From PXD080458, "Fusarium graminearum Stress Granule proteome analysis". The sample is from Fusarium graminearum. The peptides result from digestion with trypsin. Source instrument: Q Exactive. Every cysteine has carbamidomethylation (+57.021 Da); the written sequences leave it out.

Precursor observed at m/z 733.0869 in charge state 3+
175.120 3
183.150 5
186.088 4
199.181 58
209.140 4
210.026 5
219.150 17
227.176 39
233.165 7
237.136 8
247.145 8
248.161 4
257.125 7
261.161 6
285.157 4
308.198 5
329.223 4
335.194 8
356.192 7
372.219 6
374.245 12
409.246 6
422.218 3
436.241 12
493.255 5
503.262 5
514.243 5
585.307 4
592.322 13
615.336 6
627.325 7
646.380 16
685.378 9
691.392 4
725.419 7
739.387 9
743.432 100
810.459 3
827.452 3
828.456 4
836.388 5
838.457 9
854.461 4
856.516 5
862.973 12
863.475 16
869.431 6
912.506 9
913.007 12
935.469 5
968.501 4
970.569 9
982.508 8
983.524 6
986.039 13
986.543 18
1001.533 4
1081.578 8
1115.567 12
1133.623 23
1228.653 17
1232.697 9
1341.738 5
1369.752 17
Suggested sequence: ILFVANAVHVYNIPPLTSTK
Assignment confidence: 99%
Mods: none
Chemical formula: C104H165N25O27
Precursor mass error: +3.7 ppm
Bonds covered: 13 of 19
Protein: NECAP PHear domain-containing protein (FUG_LOCUS18803, A0A2H3H3D1)
Position in protein: 20-39
Protein's organism: Gibberella zeae
Neutral mass: 2196.239 Da
Assigned peaks:
248.161 → y2
335.194 → y3
436.241 → y4
646.380 → y6
743.432 → y7
372.219 → y7(2+)
856.516 → y8
1133.623 → y10
1232.697 → y11
1369.752 → y12
685.378 → y12(2+)
827.452 → y15(2+)
862.973 → y16(2+)
912.506 → y17(2+)
986.039 → y18(2+)
227.176 → b2
374.245 → b3
1341.738 → b12
725.419 → y7-18
854.461 → y16-17(2+)
199.181 → a2
186.088 → internal AN
209.140 → internal VH-28
219.150 → internal FV-28
233.165 → internal LF-28
237.136 → internal VH
247.145 → internal FV
257.125 → internal ANA
261.161 → internal LF
285.157 → internal VAN
308.198 → internal IPP
356.192 → internal VANA
409.246 → internal PPLT
422.218 → internal NAVH
514.243 → internal HVYN
863.475 → y16(2+) isotope
913.007 → y17(2+) isotope
986.543 → y18(2+) isotope